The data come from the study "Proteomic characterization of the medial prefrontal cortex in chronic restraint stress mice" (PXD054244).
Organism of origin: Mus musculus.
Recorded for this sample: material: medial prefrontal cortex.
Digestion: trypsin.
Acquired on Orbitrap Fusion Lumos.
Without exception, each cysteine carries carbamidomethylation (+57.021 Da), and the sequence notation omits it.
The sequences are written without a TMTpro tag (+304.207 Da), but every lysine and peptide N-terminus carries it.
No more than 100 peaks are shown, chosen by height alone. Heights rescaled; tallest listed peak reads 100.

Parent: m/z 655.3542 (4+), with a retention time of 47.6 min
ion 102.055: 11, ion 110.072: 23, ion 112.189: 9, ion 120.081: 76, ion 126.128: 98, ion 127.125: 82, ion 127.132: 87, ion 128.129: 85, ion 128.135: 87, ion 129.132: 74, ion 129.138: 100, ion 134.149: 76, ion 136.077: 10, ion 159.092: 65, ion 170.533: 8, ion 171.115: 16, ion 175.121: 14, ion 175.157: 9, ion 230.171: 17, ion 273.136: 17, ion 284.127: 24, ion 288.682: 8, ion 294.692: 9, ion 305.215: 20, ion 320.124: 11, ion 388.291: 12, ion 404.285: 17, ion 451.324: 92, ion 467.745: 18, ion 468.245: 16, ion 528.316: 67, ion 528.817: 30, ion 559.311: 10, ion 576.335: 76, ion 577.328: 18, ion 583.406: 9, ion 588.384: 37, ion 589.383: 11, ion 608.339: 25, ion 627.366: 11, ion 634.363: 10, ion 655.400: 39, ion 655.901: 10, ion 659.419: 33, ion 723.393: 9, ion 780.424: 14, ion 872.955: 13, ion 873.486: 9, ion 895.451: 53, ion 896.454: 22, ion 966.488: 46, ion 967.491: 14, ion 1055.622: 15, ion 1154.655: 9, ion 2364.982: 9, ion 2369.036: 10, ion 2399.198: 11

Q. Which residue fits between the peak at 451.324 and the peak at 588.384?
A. Difference 137.060, in line with histidine (H) (residue mass 137.059).

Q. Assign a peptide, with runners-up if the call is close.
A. VGDFGDAVNWPTPGEIAHK [99%]

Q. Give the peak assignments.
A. 102.055: E immonium | 110.072: H immonium | 120.081: F immonium | 126.128: tag reporter | 127.125: tag reporter | 127.132: tag reporter | 128.129: tag reporter | 128.135: tag reporter | 129.132: tag reporter | 129.138: tag reporter | 134.149: tag reporter | 159.092: W immonium | 171.115: internal AV | 284.127: internal PGE | 294.692: y2++ | 305.215: cleaved tag | 320.124: internal GDF | 404.285: b1+ | 451.324: y1+ | 468.245: internal PGEIA | 528.316: y7++ | 528.817: y7++ M+1 | 576.335: b3+ | 588.384: y2+ | 589.383: y2+ M+1 | 627.366: y9++ | 659.419: y3+ | 780.424: b5+ | 895.451: b6+ | 896.454: b6+ M+1 | 966.488: b7+ | 967.491: b7+ M+1 | 1055.622: y7+

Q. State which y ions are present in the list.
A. y1, y2, y3, y7 and y9.

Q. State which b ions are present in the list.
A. b1, b3, b5, b6 and b7.

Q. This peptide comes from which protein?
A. La-related protein 1 (Larp1, Q6ZQ58), residues 140 to 158.